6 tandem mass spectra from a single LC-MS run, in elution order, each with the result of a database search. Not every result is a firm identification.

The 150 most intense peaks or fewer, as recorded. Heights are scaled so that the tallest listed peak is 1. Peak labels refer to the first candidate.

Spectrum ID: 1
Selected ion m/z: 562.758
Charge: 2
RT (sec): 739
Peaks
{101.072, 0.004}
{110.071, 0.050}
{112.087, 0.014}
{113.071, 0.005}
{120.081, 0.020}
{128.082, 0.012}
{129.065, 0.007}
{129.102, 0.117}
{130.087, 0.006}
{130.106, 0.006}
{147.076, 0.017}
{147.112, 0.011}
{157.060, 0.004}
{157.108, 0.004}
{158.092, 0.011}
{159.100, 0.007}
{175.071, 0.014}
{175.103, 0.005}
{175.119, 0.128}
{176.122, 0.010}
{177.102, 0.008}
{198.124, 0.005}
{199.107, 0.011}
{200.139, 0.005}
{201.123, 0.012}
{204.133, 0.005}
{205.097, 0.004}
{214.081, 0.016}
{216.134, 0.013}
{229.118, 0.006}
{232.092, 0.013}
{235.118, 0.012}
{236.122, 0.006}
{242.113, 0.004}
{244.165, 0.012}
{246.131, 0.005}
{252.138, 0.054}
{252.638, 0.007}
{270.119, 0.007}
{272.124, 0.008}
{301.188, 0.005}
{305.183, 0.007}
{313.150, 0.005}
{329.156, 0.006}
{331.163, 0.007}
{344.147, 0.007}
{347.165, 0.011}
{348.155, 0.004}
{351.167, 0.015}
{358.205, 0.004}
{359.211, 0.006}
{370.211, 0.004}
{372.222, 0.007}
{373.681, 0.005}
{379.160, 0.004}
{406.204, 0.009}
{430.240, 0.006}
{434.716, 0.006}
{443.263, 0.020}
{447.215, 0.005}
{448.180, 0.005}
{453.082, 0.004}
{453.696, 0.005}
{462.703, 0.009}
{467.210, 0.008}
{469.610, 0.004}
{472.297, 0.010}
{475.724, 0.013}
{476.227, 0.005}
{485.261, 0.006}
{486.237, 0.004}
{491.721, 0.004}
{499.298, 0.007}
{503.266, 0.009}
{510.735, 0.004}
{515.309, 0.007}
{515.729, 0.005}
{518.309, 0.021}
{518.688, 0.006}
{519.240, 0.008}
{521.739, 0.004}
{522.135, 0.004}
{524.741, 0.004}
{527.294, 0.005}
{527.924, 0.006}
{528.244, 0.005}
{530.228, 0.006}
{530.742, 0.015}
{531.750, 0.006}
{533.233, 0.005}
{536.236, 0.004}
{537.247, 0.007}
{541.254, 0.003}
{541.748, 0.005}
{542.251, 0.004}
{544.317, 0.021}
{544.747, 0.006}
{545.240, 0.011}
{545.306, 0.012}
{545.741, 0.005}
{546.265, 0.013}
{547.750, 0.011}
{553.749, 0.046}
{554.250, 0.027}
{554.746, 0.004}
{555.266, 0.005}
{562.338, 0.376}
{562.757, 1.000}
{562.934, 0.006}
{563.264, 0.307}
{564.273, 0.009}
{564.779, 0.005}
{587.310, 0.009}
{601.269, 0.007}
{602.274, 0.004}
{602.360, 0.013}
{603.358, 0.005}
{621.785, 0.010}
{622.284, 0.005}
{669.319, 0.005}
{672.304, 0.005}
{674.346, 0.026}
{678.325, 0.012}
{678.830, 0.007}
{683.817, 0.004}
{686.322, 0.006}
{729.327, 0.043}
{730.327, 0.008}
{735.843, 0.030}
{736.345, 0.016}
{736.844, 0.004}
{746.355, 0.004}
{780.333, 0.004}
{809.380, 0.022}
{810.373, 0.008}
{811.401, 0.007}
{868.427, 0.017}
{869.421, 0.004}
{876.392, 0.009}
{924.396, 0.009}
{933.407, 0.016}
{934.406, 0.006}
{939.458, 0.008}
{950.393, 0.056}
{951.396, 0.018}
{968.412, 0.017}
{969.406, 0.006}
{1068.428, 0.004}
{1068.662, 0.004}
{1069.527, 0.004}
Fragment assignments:
175.119 → y1
347.165 → y3
503.266 → y4
746.355 → y7
373.681 → y7++
447.215 → y8++
475.724 → y9++
519.240 → y10++
175.071 → b2
232.092 → b3
379.160 → b4
950.393 → b10
157.108 → y1-H2O
158.092 → y1-NH3
329.156 → y3-H2O
485.261 → y4-H2O
486.237 → y4-NH3
601.269 → y5-NH3
672.304 → y6-NH3
729.327 → y7-NH3
876.392 → y8-NH3
933.407 → y9-NH3
467.210 → y9-NH3++
157.060 → b2-H2O
214.081 → b3-H2O
147.076 → a2
351.167 → a4
553.749 → prec-H2O++
562.757 → prec++
112.087 → imm R-NH3
120.081 → imm F
176.122 → y1 iso1
476.227 → y9++ iso1
554.250 → prec-H2O++ iso1
563.264 → prec++ iso1
602.274 → y5-NH3 iso1
730.327 → y7-NH3 iso1
934.406 → y9-NH3 iso1
951.396 → b10 iso1
Best candidate: SSGFGADRGDR (prob. 0.98)
Bond coverage: 7 of 10; Neutral mass: 1123.501 Da; Order not shown by the fragments: G5-D7, G9-D10

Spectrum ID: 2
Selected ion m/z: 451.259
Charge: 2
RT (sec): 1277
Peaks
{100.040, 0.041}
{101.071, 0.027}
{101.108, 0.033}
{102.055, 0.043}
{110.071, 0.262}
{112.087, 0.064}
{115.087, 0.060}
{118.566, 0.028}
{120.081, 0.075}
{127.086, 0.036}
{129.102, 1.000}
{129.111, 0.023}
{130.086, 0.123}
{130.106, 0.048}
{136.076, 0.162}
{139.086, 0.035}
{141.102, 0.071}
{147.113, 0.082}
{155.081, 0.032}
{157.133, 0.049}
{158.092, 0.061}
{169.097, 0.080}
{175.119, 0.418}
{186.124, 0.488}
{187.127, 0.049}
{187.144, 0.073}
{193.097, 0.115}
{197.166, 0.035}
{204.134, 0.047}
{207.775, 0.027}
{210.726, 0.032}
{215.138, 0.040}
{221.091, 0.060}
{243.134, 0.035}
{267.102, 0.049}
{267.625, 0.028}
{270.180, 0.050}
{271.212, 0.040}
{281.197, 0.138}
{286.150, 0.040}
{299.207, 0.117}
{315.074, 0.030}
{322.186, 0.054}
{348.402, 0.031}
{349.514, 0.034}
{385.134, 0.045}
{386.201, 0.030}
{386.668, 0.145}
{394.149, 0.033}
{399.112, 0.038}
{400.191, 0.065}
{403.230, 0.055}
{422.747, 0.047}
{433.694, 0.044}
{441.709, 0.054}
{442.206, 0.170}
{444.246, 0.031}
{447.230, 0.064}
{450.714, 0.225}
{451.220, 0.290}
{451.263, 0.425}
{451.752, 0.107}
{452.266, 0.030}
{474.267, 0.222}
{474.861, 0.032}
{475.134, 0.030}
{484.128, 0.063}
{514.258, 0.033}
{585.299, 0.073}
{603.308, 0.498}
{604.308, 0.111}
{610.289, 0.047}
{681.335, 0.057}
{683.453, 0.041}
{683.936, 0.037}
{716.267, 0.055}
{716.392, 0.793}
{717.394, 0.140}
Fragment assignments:
175.119 → y1
403.230 → y3
474.267 → y4
603.308 → y5
716.392 → y6
422.747 → y7++
186.124 → b2
299.207 → b3
158.092 → y1-NH3
386.201 → y3-NH3
585.299 → y5-H2O
169.097 → b2-NH3
281.197 → b3-H2O
271.212 → a3
215.138 → internal IE-CO
243.134 → internal IE
101.108 → imm K
102.055 → imm E
112.087 → imm R-NH3
187.127 → b2 iso1
604.308 → y5 iso1
717.394 → y6 iso1
Best candidate: GKIEALDR (prob. 0.95)
Bond coverage: 6 of 7; From protein: t-SNARE coiled-coil homology domain-containing protein (AXG93_1160s1150, A0A176VLB9); Neutral mass: 900.503 Da; Order not shown by the fragments: L6-D7

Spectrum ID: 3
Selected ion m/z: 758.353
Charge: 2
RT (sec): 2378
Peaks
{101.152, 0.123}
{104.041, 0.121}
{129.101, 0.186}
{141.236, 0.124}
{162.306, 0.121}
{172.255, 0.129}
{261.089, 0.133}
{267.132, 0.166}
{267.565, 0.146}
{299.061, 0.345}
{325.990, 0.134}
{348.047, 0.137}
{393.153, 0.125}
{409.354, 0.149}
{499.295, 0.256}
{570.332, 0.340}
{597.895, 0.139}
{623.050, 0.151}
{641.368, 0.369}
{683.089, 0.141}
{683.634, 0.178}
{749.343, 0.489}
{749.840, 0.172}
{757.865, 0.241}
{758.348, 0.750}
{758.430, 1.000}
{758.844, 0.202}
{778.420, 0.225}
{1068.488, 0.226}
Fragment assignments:
499.295 → y4
570.332 → y5
641.368 → y6
778.420 → y7
261.089 → b2
749.343 → prec-H2O++
758.348 → prec++
749.840 → prec-H2O++ iso1
758.844 → prec++ iso1
Best candidate: EMTSSMAHAAPQVR (prob. 0.85)
Bond coverage: 5 of 13; Neutral mass: 1514.691 Da; Order not shown by the fragments: E1-M2, T3-A7, P11-R14

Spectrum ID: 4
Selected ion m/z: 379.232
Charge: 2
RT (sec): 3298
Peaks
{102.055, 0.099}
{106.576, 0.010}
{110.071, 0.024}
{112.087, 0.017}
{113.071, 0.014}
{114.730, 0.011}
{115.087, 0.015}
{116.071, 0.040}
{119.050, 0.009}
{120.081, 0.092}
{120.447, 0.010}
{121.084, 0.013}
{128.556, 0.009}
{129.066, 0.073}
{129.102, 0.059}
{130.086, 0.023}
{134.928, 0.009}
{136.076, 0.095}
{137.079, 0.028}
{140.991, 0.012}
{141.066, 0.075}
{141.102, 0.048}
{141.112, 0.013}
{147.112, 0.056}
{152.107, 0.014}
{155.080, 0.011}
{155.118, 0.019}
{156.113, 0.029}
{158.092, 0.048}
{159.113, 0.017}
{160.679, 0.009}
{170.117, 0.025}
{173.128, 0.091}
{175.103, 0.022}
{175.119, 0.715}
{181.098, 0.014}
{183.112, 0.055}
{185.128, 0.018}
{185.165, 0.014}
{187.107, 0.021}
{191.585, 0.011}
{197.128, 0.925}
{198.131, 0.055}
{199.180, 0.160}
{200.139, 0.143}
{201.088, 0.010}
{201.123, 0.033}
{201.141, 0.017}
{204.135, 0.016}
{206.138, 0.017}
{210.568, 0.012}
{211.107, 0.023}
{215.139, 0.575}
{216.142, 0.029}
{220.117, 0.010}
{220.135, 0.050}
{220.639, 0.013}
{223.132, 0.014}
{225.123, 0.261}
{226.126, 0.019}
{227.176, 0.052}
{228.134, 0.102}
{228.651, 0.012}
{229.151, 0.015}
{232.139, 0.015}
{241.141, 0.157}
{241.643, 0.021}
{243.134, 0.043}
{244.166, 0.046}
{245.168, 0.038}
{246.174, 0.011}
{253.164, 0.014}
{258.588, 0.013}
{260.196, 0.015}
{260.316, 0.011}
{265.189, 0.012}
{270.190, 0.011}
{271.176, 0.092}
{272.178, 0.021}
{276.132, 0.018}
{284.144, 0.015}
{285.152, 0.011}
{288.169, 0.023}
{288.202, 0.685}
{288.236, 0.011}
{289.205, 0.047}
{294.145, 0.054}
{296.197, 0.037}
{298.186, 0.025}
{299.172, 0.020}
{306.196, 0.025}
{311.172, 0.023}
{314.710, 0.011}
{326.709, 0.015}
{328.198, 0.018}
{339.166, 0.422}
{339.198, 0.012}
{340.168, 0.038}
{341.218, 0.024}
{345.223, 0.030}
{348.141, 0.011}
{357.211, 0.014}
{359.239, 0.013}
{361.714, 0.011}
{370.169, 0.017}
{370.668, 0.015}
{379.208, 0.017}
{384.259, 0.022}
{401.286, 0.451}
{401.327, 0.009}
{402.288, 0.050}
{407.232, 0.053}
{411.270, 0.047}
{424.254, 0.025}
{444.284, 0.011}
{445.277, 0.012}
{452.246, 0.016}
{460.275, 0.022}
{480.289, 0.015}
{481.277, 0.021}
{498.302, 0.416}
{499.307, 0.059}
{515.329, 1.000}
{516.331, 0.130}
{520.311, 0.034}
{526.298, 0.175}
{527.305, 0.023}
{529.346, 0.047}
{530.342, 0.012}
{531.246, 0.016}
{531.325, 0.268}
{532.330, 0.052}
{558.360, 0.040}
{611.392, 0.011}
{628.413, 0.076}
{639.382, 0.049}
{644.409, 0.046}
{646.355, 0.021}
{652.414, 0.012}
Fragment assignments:
175.119 → y1
288.202 → y2
401.286 → y3
515.329 → y5
628.413 → y6
314.710 → y6++
243.134 → b2
158.092 → y1-NH3
270.190 → y2-H2O
271.176 → y2-NH3
384.259 → y3-NH3
498.302 → y5-NH3
611.392 → y6-NH3
306.196 → y6-NH3++
225.123 → b2-H2O
339.166 → b4-H2O
452.246 → b5-H2O
102.055 → a1
215.139 → a2
199.180 → internal IL-CO
227.176 → internal IL
228.134 → internal IGG
341.218 → internal IGGI
112.087 → imm R-NH3
216.142 → a2 iso1
226.126 → b2-H2O iso1
272.178 → y2-NH3 iso1
289.205 → y2 iso1
340.168 → b4-H2O iso1
402.288 → y3 iso1
499.307 → y5-NH3 iso1
516.331 → y5 iso1
Best candidate: EIGGILR (prob. 0.50)
Neutral mass: 756.449 Da

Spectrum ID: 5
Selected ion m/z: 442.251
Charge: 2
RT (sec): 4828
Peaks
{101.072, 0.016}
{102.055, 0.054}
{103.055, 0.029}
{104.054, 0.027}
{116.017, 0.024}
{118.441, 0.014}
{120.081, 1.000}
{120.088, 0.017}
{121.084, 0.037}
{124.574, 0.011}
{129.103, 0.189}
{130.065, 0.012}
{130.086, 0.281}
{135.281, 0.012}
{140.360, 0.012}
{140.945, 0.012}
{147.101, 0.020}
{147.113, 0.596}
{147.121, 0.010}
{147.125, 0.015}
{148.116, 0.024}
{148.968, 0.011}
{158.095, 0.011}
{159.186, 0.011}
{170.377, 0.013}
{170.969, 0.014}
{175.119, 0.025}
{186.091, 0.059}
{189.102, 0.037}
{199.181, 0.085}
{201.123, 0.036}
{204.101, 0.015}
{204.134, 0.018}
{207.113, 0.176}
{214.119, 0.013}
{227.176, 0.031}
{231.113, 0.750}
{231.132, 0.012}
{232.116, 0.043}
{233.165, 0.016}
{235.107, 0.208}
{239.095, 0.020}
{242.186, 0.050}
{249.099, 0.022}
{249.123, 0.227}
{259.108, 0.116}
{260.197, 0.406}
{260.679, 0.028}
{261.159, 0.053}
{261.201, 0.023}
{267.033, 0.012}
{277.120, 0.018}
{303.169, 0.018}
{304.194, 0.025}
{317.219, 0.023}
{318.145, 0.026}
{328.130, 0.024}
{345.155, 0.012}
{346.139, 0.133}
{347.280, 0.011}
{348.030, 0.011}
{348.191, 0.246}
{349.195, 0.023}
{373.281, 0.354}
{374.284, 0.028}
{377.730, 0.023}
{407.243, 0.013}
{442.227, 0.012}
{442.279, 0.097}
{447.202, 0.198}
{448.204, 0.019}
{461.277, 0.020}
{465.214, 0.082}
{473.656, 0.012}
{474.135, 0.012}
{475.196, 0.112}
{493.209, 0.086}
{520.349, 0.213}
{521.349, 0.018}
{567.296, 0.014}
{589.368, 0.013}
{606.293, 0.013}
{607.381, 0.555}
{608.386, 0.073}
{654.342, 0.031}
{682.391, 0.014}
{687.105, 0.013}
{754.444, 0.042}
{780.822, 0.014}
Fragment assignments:
147.113 → y1
260.197 → y2
373.281 → y3
520.349 → y4
260.679 → y4++
607.381 → y5
304.194 → y5++
754.444 → y6
377.730 → y6++
277.120 → b2
129.103 → y1-H2O
130.086 → y1-NH3
242.186 → y2-H2O
589.368 → y5-H2O
259.108 → b2-H2O
346.139 → b3-H2O
493.209 → b4-H2O
606.293 → b5-H2O
102.055 → a1
249.123 → a2
199.181 → internal LI-CO
207.113 → internal FS-CO
227.176 → internal LI
233.165 → internal FL-CO
235.107 → internal FS
261.159 → internal FL
348.191 → internal SFL
461.277 → internal SFLI
120.081 → imm F
121.084 → imm F iso1
148.116 → y1 iso1
261.201 → y2 iso1
349.195 → internal SFL iso1
374.284 → y3 iso1
521.349 → y4 iso1
608.386 → y5 iso1
Best candidate: EFSFLIK (prob. 0.98)
Bond coverage: 6 of 6; Neutral mass: 882.487 Da; Order not shown by the fragments: none

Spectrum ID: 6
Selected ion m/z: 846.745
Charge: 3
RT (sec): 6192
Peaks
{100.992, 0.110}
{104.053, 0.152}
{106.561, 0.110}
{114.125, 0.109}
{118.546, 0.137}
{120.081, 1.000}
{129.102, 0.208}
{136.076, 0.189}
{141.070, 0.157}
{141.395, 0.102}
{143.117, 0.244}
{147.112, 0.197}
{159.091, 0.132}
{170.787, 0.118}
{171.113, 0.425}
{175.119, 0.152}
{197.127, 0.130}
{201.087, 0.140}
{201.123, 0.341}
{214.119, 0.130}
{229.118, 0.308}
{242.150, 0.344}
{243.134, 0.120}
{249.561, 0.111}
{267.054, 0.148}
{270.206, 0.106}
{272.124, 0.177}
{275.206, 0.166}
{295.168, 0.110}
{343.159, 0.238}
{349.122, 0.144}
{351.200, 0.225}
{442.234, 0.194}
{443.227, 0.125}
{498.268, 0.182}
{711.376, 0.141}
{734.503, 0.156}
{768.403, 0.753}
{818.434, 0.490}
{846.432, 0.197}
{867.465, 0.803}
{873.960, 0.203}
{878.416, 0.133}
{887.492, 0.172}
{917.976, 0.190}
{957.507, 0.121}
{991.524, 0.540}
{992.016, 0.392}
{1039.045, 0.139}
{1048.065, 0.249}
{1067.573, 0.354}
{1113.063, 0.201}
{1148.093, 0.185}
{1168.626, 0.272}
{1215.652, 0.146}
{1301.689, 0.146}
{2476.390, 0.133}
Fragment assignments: no assignments
Best candidate: unassigned
Neutral mass: 2537.213 Da

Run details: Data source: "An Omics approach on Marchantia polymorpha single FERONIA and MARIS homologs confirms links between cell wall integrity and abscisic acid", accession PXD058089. The sample under study is from Marchantia polymorpha. The sample: run type: fraction series; material: thallus with rhizoids; pooled conditions: Tak-1, Tak-2, Mpfer-1, Mpmri-1; extract: strong cation exchange fractionation; fraction: SCX fraction 8. Proteins were digested with trypsin. Fragmentation was carried out by HCD, with Q Exactive Plus as the instrument.